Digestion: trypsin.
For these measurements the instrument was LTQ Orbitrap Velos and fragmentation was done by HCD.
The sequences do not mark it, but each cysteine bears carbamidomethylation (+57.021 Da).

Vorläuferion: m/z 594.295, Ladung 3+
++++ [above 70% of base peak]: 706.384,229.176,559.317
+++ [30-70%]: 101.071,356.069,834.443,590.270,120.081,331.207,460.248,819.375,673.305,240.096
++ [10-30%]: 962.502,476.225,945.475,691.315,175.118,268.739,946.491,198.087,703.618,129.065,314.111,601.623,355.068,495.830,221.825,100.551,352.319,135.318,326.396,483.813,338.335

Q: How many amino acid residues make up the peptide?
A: It has 16 residues.

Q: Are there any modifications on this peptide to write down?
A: The answer is no.

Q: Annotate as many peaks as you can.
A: 175.12 is y1; 331.21 is y3; 460.25 is y4; 559.32 is y5; 706.38 is y6; 834.44 is y7; 962.50 is y8; 476.23 is b4; 590.27 is b6; 691.32 is b7; 819.38 is b8; 945.48 is y8-NH3; 673.31 is b7-H2O; 101.07 is immonium Q; 120.08 is immonium F

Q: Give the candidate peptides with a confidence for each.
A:
- RTSMGGTQQQFVEGVR	0.99

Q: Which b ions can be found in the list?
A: b4, b6, b7 and b8.

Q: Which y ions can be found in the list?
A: y1, y3, y4, y5, y6, y7 and y8.

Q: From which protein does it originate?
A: Catenin beta-1 (CTNNB1, P35222), residues 550 to 565.